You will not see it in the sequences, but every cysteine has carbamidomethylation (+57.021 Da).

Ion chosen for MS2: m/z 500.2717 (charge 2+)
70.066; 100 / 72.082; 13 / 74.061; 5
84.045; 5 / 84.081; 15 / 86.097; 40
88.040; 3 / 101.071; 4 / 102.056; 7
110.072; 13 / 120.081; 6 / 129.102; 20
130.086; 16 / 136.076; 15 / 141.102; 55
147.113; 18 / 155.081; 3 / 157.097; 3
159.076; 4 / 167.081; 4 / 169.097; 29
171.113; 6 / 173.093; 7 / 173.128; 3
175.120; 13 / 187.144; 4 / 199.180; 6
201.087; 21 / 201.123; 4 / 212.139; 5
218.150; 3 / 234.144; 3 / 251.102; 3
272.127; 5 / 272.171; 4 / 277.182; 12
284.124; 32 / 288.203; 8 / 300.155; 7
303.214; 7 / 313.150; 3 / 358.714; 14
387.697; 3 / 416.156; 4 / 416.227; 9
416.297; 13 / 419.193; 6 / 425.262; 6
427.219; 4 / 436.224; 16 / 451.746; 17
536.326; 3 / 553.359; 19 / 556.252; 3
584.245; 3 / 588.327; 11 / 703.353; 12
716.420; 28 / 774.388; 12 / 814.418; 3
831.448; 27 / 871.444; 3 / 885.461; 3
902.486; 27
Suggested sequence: PADYHLRK (confidence 0.99)
Theoretical neutral mass: 998.5298 Da
Cleavages seen: 7 of 7
From protein: NADH dehydrogenase [ubiquinone] 1 alpha subcomplex subunit 8 (ndua-8, Q9BL03)
Protein positions: 161-168
Protein's organism: Caenorhabditis elegans
Neutral mass: 998.529 Da
Order not fixed by the main ion series: none
Marked peaks: 70.066 is imm(P) | 84.081 is imm(K-NH3) | 86.097 is imm(L/I) | 88.040 is imm(D) | 110.072 is imm(H) | 129.102 is y1-H2O | 130.086 is y1-NH3 | 136.076 is imm(Y) | 141.102 is a2 | 147.113 is y1 | 169.097 is b2 | 277.182 is y4++ | 284.124 is b3 | 303.214 is y2 | 358.714 is y5++ | 416.156 is internal-DYH | 416.227 is y6++ | 416.297 is y3 | 427.219 is b7++ | 451.746 is y7++ | 536.326 is y4-NH3 | 553.359 is y4 | 556.252 is a5 | 584.245 is b5 | 716.420 is y5 | 814.418 is y6-NH3 | 831.448 is y6 | 885.461 is y7-NH3 | 902.486 is y7

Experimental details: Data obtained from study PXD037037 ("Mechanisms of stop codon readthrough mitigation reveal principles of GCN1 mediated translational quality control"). The study's record names Caenorhabditis elegans and Homo sapiens. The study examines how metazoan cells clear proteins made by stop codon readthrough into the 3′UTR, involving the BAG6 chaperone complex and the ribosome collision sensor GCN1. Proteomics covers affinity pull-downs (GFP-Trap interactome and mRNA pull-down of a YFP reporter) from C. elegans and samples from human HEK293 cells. enzyme=trypsin. Spectra were recorded on Q Exactive HF using HCD fragmentation.